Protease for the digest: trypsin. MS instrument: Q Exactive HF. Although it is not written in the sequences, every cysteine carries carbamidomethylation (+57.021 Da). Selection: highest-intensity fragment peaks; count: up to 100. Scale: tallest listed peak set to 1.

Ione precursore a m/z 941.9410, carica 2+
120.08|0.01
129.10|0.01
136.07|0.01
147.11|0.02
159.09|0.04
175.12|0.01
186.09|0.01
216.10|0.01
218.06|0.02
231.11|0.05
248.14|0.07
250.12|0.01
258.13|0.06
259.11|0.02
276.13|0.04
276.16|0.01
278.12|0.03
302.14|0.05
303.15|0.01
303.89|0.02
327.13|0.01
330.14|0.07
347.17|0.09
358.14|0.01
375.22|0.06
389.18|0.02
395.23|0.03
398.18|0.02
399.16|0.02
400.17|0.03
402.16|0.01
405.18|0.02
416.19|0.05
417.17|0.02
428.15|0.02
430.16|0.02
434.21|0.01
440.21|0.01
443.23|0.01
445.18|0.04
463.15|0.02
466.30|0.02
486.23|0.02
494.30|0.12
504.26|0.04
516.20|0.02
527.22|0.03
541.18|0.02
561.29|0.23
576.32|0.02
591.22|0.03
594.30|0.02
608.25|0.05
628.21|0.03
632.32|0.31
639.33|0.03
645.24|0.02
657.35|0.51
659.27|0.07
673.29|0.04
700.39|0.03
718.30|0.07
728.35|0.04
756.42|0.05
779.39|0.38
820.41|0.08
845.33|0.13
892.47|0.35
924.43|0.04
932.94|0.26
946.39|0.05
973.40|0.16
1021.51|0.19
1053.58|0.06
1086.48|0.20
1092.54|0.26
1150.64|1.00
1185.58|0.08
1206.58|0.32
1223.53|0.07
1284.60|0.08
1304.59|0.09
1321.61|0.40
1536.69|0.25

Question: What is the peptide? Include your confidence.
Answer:
1. QFASQDNAELFAGEVEK [0.99]

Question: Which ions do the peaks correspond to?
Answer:
147.11: y1
276.16: y2
375.22: y3
504.26: y4
561.29: y5
632.32: y6
779.39: y7
892.47: y8
1021.51: y9
1092.54: y10
1206.58: y11
1321.61: y12
1536.69: y14
347.17: b3
434.21: b4
129.10: y1-H2O
258.13: b2-H2O
259.11: b2-NH3
330.14: b3-NH3
416.19: b4-H2O
417.17: b4-NH3
659.27: b6-H2O
845.33: b8-NH3
973.40: b9-H2O
1086.48: b10-H2O
1304.59: b12-H2O
248.14: a2
932.94: parent-H2O++
216.10: int(SQ)
358.14: int(QDN)
402.16: int(ASQD)
405.18: int(FAGE)
430.16: int(DNAE)
120.08: immonium F

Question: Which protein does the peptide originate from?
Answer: Exportin-1 C-terminal domain-containing protein (PPAR00522_LOCUS10699, A0A7S0UXQ6, Polytomella parva), residues 392 to 408.

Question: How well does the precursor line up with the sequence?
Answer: Computed m/z 941.9445, giving -3.7 ppm error.

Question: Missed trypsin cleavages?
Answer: Missed cleavages: none.